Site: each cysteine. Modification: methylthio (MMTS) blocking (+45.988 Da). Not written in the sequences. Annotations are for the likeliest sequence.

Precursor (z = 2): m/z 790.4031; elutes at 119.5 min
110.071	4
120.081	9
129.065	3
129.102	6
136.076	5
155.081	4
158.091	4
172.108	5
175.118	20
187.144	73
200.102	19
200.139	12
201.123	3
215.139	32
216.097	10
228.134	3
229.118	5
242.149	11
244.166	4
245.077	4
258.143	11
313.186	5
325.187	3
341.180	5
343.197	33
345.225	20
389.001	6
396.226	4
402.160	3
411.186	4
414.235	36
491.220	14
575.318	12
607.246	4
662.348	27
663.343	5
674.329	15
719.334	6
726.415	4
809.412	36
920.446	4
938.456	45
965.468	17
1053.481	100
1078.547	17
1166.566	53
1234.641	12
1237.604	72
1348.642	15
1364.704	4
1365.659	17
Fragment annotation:
- 120.081: immonium F
- 158.091: y1-NH3
- 172.108: QA-CO internal
- 175.118: y1
- 187.144: a2
- 200.102: QA internal
- 201.123: ID-CO internal
- 215.139: b2
- 229.118: ID internal
- 242.149: LQ internal
- 245.077: DE internal
- 313.186: LQA internal
- 325.187: b3-H2O
- 343.197: b3
- 345.225: y3
- 396.226: b4-H2O
- 414.235: b4
- 575.318: y5
- 662.348: y6
- 674.329: y12-H2O²⁺
- 809.412: y7
- 920.446: y8-H2O
- 938.456: y8
- 1053.481: y9
- 1166.566: y10
- 1237.604: y11
- 1348.642: y12-NH3
- 1365.659: y12
Best match: TLQAIDEFSTEGLR (0.99)
Modified residues: none
Elemental formula: C68H110N18O25
Theoretical neutral mass: 1578.7890 Da
Error: +1.7 ppm
Share of listed intensity explained: 81%
Backbone bonds with an ion: 10 of 13
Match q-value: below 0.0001
Order not fixed by the main ion series: T1-L2, T10-E11, G12-L13

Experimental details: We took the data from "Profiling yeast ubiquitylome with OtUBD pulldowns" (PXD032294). The sample derives from Saccharomyces cerevisiae. Digest: trypsin. The measurements were made on Q Exactive.